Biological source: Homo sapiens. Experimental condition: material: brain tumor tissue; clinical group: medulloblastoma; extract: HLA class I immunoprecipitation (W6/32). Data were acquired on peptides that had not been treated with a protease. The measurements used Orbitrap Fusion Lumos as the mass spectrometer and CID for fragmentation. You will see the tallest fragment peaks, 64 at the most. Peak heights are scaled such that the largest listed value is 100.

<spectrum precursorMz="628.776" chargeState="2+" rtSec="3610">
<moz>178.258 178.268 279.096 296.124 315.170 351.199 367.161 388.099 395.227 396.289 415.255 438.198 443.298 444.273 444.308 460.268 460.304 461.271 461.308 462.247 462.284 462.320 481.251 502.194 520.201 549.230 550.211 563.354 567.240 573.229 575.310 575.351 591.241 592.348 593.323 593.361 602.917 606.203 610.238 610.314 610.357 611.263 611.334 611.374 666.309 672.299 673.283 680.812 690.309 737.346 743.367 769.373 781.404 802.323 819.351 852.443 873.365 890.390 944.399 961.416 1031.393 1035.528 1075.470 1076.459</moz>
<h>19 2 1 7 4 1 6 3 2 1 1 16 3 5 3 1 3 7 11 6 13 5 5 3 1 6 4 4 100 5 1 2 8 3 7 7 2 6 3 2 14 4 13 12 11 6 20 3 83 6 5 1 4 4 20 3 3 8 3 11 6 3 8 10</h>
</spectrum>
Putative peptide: EENFAVEAANY
Assignment confidence: 99%
Modifications: none
Formula: C55H77N13O21
Share of listed intensity explained: 62%
Protein: Vimentin (VIM, P08670)
Protein's organism: Homo sapiens
Precursor neutral mass: 1255.537 Da
Order taken from the database: E1-F4
Peak labels: 296.124 [y2], 367.161 [y3], 438.198 [y4], 567.240 [y5], 666.309 [y6], 737.346 [y7], 520.201 [b4], 591.241 [b5], 690.309 [b6], 819.351 [b7], 890.390 [b8], 961.416 [b9], 1075.470 [b10], 279.096 [y2-NH3], 549.230 [y5-H2O], 550.211 [y5-NH3], 502.194 [b4-H2O], 573.229 [b5-H2O], 672.299 [b6-H2O], 673.283 [b6-NH3], 802.323 [b7-NH3], 873.365 [b8-NH3], 944.399 [b9-NH3]